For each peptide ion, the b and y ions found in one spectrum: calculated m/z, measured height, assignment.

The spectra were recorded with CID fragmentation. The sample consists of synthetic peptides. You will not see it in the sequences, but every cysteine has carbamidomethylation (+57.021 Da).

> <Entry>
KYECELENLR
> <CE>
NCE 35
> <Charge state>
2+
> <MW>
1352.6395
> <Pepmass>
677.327
m/z	I(rel) %	label
288.203	4	y2
292.166	7	b2
402.246	19	y3
421.208	10	b3
467.227	2	y7^2
531.289	21	y4
531.748	5	y8^2
581.239	3	b4
590.271	2	b9^2
613.280	9	y9^2
644.373	31	y5
710.281	7	b5
773.415	24	y6
823.365	7	b6
933.446	68	y7
952.408	14	b7
1062.488	85	y8
1066.451	5	b8
1179.535	8	b9
1225.552	100	y9
END

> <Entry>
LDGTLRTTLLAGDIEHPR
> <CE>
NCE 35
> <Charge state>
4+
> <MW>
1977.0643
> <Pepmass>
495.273
m/z	I(rel) %	label
229.118	7	b2
272.172	3	y2
326.182	3	y5^2
328.690	1	b6^2
336.514	3	y9^3
374.208	2	y10^3
383.696	2	y6^2
387.187	2	b4
407.891	1	y11^3
409.231	4	y3
412.206	15	y7^2
429.738	5	b8^2
447.725	19	y8^2
486.280	23	b9^2
504.267	13	y9^2
531.302	11	y14^3
538.273	4	y4
542.822	4	b10^2
560.809	14	y10^2
564.985	4	y15^3
569.641	2	b16^3
578.340	7	b11^2
583.992	100	y16^3
601.992	1	b17^3
611.333	5	y11^2
622.334	44	y17^3
651.357	2	y5
656.373	2	b6
661.857	2	y12^2
664.364	3	b13^2
739.907	2	y13^2
823.406	2	y7
858.468	2	b8
971.552	1	b9
END

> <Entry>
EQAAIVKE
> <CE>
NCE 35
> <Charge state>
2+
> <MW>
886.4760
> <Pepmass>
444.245
m/z	I(rel) %	label
148.060	7	y1
244.658	2	y4^2
258.108	5	b2
276.155	52	y2
315.695	8	y6^2
329.146	7	b3
370.719	3	b7^2
375.224	100	y3
379.724	5	y7^2
400.183	3	b4
488.308	61	y4
513.267	3	b5
559.345	17	y5
612.335	7	b6
630.382	17	y6
740.430	8	b7
758.441	15	y7
END

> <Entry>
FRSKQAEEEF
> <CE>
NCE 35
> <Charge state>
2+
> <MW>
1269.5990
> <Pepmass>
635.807
m/z	I(rel) %	label
295.129	6	y2
304.177	15	b2
324.185	1	b5^2
359.703	4	b6^2
391.209	6	b3
424.171	20	y3
440.706	6	y7^2
488.746	53	b8^2
519.304	28	b4
553.214	100	y4
562.273	47	y9^2
624.251	7	y5
647.362	19	b5
718.399	24	b6
752.310	5	y6
847.442	46	b7
880.405	1	y7
967.437	8	y8
976.485	39	b8
1105.527	3	b9
END

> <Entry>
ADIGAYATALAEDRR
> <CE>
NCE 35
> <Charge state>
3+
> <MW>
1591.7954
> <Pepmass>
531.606
m/z	I(rel) %	label
187.071	5	b2
300.155	7	b3
331.220	1	y2
357.177	3	b4
428.214	6	b5
466.251	3	y8^2
501.770	9	y9^2
583.302	30	y10^2
591.277	1	b6
618.820	20	y11^2
647.331	100	y12^2
703.873	62	y13^2
761.386	9	y14^2
END

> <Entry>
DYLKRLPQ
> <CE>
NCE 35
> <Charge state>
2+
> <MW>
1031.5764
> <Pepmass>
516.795
m/z	I(rel) %	label
147.076	2	y1
244.129	20	y2
260.642	2	b4^2
279.098	21	b2
321.208	3	y5^2
357.213	5	y3
377.750	34	y6^2
392.182	5	b3
395.235	1	b6^2
443.761	6	b7^2
459.282	100	y7^2
513.314	4	y4
641.409	45	y5
676.378	8	b5
754.493	17	y6
789.462	23	b6
886.515	5	b7
END

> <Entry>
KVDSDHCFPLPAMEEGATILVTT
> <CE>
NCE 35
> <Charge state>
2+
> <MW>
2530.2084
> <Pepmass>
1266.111
m/z	I(rel) %	label
545.257	1	b5
682.315	3	b6
684.324	2	b12^2
842.346	3	b7
878.887	1	b15^2
942.916	5	b17^2
989.415	13	b8
993.440	7	b18^2
1033.541	3	y10
1049.982	28	b19^2
1051.500	3	y19^2
1086.467	2	b9
1095.016	4	y20^2
1106.524	49	b20^2
1152.530	2	y21^2
1156.058	100	b21^2
1164.582	2	y11
1199.551	28	b10
1202.064	7	y22^2
1206.582	49	b22^2
1235.619	18	y12
1296.604	2	b11
1332.672	5	y13
1367.641	6	b12
1498.682	5	b13
1542.808	4	y15
1627.724	5	b14
1689.877	2	y16
1756.767	5	b15
1813.788	1	b16
1884.825	3	b17
1985.873	1	b18
1986.966	2	y18
END

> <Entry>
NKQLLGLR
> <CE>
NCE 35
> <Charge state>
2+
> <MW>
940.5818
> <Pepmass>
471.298
m/z	I(rel) %	label
175.119	4	y1
243.145	16	b2
288.203	2	y2
345.224	22	y3
371.204	16	b3
414.277	19	y7^2
458.309	21	y4
484.288	5	b4
571.393	52	y5
597.372	9	b5
699.451	100	y6
767.477	6	b7
END